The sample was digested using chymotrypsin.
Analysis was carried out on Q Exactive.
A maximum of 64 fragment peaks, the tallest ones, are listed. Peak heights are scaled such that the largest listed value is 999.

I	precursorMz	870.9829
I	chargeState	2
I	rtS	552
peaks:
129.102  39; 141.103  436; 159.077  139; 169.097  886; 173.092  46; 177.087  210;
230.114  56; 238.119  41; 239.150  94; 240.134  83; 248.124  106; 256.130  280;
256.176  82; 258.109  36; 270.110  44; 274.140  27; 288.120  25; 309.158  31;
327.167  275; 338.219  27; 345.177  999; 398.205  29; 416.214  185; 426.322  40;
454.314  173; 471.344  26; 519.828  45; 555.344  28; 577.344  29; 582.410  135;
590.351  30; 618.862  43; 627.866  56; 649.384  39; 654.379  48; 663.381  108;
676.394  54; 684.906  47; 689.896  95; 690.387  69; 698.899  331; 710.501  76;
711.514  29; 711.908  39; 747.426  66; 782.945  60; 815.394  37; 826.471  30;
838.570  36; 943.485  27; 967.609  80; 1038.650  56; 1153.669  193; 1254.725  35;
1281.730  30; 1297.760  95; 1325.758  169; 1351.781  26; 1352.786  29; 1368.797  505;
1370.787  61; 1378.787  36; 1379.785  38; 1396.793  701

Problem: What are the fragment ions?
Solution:
- y2 +SA, 177.087
- y3 +A, 248.124
- y4 +P, 345.177
- y5 +A, 416.214
- b2 +VR, 256.176
- b4 +VV, 454.314
- b5 +K, 582.410
- b6 +K, 710.501
- b7 +Q, 838.570
- b8 +E, 967.609
- b9 +A, 1038.650
- b9(2+), 519.828
- b10 +D, 1153.669
- b10(2+), 577.344
- b11 +T, 1254.725
- b11(2+), 627.866
- b12 +A, 1325.758
- b12(2+), 663.381
- b13 +A, 1396.793
- b13(2+), 698.899
- b14(2+) +P, 747.426
- b15(2+) +A, 782.945
- y2-H2O, 159.077
- y3-H2O, 230.114
- y4-H2O, 327.167
- y5-H2O, 398.205
- b2-NH3, 239.150
- b3-NH3, 338.219
- b11-H2O(2+), 618.862
- b12-H2O(2+), 654.379
- b13-H2O, 1378.787
- b13-H2O(2+), 689.896
- b13-NH3(2+), 690.387
- a4, 426.322
- a12, 1297.760
- a13, 1368.797
- internal AP-CO, 141.103
- internal AP, 169.097
- internal TA, 173.092
- internal PAS-H2O, 238.119
- internal AAP, 240.134
- internal PAS, 256.130
- internal QE, 258.109
- internal ADT-H2O, 270.110
- internal ADT, 288.120
- b13-H2O isotope, 1379.785

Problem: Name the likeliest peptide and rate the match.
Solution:
* VRVVKKQEADTAAPASA, probability 99%

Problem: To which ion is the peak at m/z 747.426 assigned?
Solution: m/z 747.426 is b14(2+): the first 14 residues (VRVVKKQEADTAAP), charge 2+.

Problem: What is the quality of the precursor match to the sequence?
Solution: The error is -1.0 ppm, given a calculated m/z of 870.9838.

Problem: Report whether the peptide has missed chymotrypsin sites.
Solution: No, none.

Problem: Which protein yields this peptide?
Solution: Large ribosomal subunit protein bL9 (rplI, A0A0K2G6G8), residues 142 to 158.